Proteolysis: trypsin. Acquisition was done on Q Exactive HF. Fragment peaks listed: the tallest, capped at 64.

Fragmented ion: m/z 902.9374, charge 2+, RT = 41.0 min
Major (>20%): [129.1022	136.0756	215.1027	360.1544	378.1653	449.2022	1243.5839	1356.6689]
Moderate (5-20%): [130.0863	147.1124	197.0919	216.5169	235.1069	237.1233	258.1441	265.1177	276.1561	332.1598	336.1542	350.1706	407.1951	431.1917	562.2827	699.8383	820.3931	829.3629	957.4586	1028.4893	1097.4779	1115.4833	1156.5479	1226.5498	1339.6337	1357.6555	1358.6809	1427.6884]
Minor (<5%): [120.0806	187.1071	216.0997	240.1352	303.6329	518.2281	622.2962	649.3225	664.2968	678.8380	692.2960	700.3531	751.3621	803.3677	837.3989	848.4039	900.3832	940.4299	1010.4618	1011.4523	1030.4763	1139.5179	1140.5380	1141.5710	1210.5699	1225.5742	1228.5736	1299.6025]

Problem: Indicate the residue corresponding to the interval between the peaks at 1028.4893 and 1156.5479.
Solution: The residue mass of glutamine (Q) is 128.0586, which matches the gap of 128.0586.

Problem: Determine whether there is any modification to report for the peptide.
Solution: Yes, as follows: acetylation on the N-terminus.

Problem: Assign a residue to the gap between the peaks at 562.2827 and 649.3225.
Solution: The gap is 87.0398, which matches serine (S), residue mass 87.0320.

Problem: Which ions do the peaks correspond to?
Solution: 147.11 -> y1, 276.16 -> y2, 407.20 -> y3, 664.30 -> y5, 820.39 -> y6, 957.46 -> y7, 1028.49 -> y8, 1156.55 -> y9, 1243.58 -> y10, 622.30 -> y10(2+), 1356.67 -> y11, 678.84 -> y11(2+), 1427.69 -> y12, 215.10 -> b2, 378.17 -> b3, 449.20 -> b4, 562.28 -> b5, 649.32 -> b6, 848.40 -> b8, 1141.57 -> b10, 699.84 -> b12(2+), 129.10 -> y1-H2O, 130.09 -> y1-NH3, 258.14 -> y2-H2O, 518.23 -> y4-NH3, 803.37 -> y6-NH3, 940.43 -> y7-NH3, 1011.45 -> y8-NH3, 1139.52 -> y9-NH3, 1225.57 -> y10-H2O, 1226.55 -> y10-NH3, 1339.63 -> y11-NH3, 837.40 -> y14-H2O(2+), 197.09 -> b2-H2O, 360.15 -> b3-H2O, 431.19 -> b4-H2O, 187.11 -> a2, 350.17 -> a3, 216.10 -> SQ internal, 235.11 -> YA internal, 237.12 -> TY-CO internal, 265.12 -> TY internal, 336.15 -> TYA internal, 136.08 -> Y immonium

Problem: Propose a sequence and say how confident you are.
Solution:
#1 (ac)-ATYALSQAHREQMEK | secure, 99%

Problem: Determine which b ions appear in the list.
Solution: b2, b3, b4, b5, b6, b8, b10 and b12.

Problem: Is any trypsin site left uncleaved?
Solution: 1 altogether: after R10.

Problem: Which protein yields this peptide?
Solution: Serine hydroxymethyltransferase, cytosolic (shmB, Q4WXF4, Aspergillus fumigatus), residues 2 to 16; the same sequence is also encoded elsewhere (other genes: 1).

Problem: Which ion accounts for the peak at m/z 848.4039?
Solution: The ion b8 gives the peak at m/z 848.4039; it corresponds to the first 8 residues (ATYALSQA), charge 1+.